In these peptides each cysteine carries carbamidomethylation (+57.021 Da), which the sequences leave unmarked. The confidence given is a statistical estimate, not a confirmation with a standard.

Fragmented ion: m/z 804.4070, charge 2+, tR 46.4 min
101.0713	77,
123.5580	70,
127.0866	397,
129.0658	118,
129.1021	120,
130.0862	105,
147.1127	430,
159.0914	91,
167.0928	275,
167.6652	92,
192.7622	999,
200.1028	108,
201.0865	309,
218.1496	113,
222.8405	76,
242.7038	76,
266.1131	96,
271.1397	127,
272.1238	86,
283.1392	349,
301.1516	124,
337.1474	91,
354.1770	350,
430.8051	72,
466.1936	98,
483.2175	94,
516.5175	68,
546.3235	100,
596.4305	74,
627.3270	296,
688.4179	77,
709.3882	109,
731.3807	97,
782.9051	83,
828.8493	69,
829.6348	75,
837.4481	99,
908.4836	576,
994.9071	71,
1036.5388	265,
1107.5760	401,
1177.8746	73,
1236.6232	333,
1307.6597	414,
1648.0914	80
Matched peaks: 147.1127: y1 +K; 218.1496: y2 +A; 546.3235: y6; 709.3882: y7 +Y; 837.4481: y8 +Q; 908.4836: y9 +A; 1036.5388: y10 +Q; 1107.5760: y11 +A; 1236.6232: y12 +E; 1307.6597: y13 +A; 301.1516: b2 +(carb)-EK; 129.1021: y1-18; 130.0862: y1-17; 283.1392: b2-18; 354.1770: b3-18; 483.2175: b4-18; 200.1028: AQ internal; 201.0865: AE internal; 271.1397: AQA internal; 272.1238: AEA internal; 101.0713: Q immonium
Putative peptide: (carb)-EKAEAQAQYSAAVAK (prob. 99%)
Modified residues: carbamylation on the N-terminus; Chemical formula: C68H110N20O25; Monoisotopic mass: 1606.7951 Da; Mass error: +2.7 ppm; Source protein: Inter-alpha-trypsin inhibitor heavy chain H4 (ITIH4, Q14624); Position in protein: 97-111; Organism: Homo sapiens; Observed mass: 1606.799 Da

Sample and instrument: Sample from Homo sapiens. The digestion used trypsin. Fragmentation type: HCD.